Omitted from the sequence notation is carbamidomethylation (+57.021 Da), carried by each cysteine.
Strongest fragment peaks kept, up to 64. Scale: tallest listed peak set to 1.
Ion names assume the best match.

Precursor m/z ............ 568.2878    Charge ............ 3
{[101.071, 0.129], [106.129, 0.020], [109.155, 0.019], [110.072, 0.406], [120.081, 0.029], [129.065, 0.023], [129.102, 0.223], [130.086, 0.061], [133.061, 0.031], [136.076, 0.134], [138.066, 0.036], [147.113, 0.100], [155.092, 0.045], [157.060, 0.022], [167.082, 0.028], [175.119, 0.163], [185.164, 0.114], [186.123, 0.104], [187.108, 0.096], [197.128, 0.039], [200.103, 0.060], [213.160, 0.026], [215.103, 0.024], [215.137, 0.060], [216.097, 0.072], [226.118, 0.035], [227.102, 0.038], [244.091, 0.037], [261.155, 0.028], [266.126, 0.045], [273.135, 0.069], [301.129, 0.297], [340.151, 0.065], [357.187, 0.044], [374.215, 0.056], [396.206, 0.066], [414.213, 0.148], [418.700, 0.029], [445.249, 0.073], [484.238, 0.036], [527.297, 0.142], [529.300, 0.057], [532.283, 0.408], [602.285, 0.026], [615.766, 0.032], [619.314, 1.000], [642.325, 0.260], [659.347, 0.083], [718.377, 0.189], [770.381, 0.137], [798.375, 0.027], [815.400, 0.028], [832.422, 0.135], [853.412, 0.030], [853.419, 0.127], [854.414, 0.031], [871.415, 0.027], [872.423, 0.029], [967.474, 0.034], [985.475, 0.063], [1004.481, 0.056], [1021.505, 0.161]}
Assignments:
* 175.119 = y1
* 374.215 = y3
* 445.249 = y4
* 532.283 = y5
* 619.314 = y6
* 718.377 = y7
* 832.422 = y8
* 301.129 = b2
* 414.213 = b3
* 527.297 = b4
* 642.325 = b5
* 770.381 = b6
* 985.475 = b8
* 357.187 = y3-17
* 602.285 = y6-17
* 815.400 = y8-17
* 396.206 = b3-18
* 853.419 = b7-18
* 854.414 = b7-17
* 967.474 = b8-18
* 484.238 = b8-18^2
* 273.135 = a2
* 187.108 = int VS
* 200.103 = int AQ
* 216.097 = int TN
* 244.091 = int DQ
* 101.071 = Imm-Q
* 110.072 = Imm-H
* 136.076 = Imm-Y
Top candidate: HYILDQTNVSSAAQR, confident, 99%
Modified residues: none
Precursor mass error: -1.1 ppm
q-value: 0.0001
Source protein: Heterogeneous nuclear ribonucleoprotein U (hnrnpub, Q5RHQ7)
Protein positions: 493-507
Species: Danio rerio
Order taken from the database: H1-Y2, A13-Q14

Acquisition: Sample origin: Danio rerio. The sample: material: larval heads. For digestion, trypsin was used. MS used: Q Exactive. The software merged each recognised isotope cluster into one peak at charge 1.